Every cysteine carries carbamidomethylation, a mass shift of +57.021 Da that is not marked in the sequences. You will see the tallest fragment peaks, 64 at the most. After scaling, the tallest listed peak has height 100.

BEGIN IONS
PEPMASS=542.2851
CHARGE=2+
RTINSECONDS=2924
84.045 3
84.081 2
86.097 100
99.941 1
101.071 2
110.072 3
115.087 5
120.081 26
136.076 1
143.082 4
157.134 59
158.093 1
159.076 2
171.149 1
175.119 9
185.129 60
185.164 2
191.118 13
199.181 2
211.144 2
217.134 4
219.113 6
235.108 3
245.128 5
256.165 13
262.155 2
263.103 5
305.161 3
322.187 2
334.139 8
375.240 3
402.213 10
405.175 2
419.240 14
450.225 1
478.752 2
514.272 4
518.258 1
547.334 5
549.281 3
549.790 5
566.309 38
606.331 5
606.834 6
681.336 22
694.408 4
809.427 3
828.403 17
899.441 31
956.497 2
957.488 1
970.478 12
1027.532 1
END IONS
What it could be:
1) LAAFDFPFR (prob. 99%)
PTMs: none
Molecular formula: C54H74N12O12
Theoretical neutral mass: 1082.5549 Da
Explained intensity: 88%
Bond coverage: 8 of 8
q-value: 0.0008
Cleavage: one end was not made by the enzyme
Interpreted peaks: {"L/I immonium": 86.097, "int(AA-CO)": 115.087, "F immonium": 120.081, "int(AA)": 143.082, "a2": 157.134, "y1-NH3": 158.093, "y1": 175.119, "b2": 185.129, "int(AF-CO)": 191.118, "int(FP-CO)": 217.134, "int(AF)": 219.113, "int(FD-CO)": 235.108, "int(FP)": 245.128, "b3": 256.165, "int(FD)": 263.103, "y2-NH3": 305.161, "y2": 322.187, "int(AFD)": 334.139, "y3-NH3": 402.213, "int(AAFD)": 405.175, "y3": 419.240, "y7++": 450.225, "b5": 518.258, "y4-NH3": 549.281, "y4": 566.309, "y5": 681.336, "y6": 828.403, "y7": 899.441, "y8": 970.478}

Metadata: The sample: method: data-dependent acquisition. Proteins were subjected to digestion with trypsin. Fragment ions were generated by HCD.